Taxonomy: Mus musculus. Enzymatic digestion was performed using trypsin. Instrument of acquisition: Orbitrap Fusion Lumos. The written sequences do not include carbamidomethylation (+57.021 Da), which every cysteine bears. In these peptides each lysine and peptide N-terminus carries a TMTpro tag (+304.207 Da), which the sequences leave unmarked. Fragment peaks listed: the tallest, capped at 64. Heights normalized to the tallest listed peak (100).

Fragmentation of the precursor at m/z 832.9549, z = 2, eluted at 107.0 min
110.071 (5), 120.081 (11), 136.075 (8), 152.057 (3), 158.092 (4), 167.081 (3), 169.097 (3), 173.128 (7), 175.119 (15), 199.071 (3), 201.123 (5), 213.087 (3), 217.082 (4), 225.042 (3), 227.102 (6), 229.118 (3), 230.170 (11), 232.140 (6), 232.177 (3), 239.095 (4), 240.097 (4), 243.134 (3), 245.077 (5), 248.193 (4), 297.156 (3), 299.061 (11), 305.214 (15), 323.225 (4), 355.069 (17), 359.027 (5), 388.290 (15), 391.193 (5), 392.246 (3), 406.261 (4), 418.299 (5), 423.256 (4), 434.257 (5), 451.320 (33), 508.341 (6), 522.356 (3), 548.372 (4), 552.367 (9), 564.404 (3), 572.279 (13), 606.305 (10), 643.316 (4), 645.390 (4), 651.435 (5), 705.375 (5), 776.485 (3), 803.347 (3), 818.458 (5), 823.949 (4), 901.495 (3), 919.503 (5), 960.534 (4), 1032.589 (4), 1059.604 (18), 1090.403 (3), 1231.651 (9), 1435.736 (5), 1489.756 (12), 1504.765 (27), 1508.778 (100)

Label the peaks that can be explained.
175.119 y1 +R | 391.193 y3 +SE | 960.534 y8 | 1059.604 y9 +V | 1231.651 y11 +GD | 434.257 b1 +E | 606.305 b3 +GD | 705.375 b4 +V | 818.458 b5 +L | 919.503 b6 +T | 1032.589 b7 +L | 158.092 y1-NH3 | 901.495 b6-H2O | 406.261 a1 | 823.949 prec-H2O++ | 305.214 whole tag

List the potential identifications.
EGDVLTLLESER
Estimated probability: 99%

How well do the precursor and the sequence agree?
The error is 0.0 ppm relative to the theoretical m/z of 832.9549.